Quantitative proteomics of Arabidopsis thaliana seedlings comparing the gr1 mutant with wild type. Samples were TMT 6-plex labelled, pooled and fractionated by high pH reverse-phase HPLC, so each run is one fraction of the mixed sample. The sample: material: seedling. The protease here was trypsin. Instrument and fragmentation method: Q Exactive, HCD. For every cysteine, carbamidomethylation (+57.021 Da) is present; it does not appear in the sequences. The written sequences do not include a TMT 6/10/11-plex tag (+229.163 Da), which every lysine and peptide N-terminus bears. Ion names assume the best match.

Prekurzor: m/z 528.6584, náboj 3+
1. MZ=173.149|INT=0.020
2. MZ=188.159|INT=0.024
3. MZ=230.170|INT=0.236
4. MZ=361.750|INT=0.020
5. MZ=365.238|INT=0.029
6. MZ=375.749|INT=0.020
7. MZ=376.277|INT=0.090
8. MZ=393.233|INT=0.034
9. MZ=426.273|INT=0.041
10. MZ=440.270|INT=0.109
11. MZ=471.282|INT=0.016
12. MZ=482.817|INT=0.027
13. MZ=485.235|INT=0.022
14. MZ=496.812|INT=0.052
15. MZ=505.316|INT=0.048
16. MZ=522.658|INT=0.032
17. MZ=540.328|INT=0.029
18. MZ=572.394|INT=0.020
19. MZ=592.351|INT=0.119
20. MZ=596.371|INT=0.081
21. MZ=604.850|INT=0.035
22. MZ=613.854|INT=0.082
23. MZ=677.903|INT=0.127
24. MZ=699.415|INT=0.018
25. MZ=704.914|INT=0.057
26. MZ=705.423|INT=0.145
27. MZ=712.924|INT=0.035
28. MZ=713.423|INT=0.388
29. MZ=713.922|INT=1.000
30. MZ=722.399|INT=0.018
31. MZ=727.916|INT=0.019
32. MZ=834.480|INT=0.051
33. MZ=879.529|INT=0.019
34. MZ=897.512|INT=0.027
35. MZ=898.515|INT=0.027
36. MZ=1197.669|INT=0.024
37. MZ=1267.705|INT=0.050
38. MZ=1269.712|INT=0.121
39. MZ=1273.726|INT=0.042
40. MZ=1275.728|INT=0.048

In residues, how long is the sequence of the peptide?
Its length is 7 residues.

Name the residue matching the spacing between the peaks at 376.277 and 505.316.
The separation is 129.039, consistent with glutamate (E) at residue mass 129.043.

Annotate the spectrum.
376.277: y(1)
505.316: y(2)
592.351: y(3)
834.480: y(5)
596.371: y(6)^2
393.233: b(1)
375.749: b(2)^2
879.529: b(3)
440.270: b(3)^2
496.812: b(4)^2
540.328: b(5)^2
604.850: b(6)^2
365.238: a(1)
522.658: prec-18^3
230.170: tag ion

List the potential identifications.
{"YKELSEK": 0.90, "YEKISEK": 0.05}

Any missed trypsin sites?
Yes, 1: after K2.

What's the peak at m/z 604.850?
At m/z 604.850: b(6)^2, corresponding to the first 6 residues (YKELSE), charge 2+.

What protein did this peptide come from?
Thioredoxin F2, chloroplastic (At5g16400, Q9XFH9), residues 119 to 125; it is shared, with other genes numbering 3.